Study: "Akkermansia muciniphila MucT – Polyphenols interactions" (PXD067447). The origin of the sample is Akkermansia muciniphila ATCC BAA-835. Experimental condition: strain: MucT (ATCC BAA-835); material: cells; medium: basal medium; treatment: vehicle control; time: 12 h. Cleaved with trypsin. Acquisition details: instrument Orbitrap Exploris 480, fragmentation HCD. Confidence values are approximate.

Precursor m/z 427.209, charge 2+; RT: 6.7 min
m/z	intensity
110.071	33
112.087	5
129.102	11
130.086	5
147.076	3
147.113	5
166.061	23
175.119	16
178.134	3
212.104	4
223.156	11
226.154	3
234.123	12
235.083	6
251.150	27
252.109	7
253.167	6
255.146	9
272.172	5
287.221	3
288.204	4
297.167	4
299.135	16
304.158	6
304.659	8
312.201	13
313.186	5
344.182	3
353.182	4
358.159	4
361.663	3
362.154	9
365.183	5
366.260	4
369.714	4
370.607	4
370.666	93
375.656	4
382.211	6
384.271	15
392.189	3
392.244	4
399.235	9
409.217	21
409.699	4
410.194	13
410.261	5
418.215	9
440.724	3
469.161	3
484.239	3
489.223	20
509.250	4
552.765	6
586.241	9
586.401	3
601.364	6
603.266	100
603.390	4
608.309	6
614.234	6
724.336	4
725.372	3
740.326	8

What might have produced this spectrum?
* IHNNCPR (firm)

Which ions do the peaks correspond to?
imm(H) at 110.071, imm(R-NH3) at 112.087, y1 at 175.119, a2 at 223.156, b2 at 251.150, internal-HN at 252.109, y2-NH3 at 255.146, y2 at 272.172, y6-NH3²⁺ at 362.154, y6²⁺ at 370.666, internal-HNNC at 469.161, y4 at 489.223, y5-NH3 at 586.241, y5 at 603.266, y6 at 740.326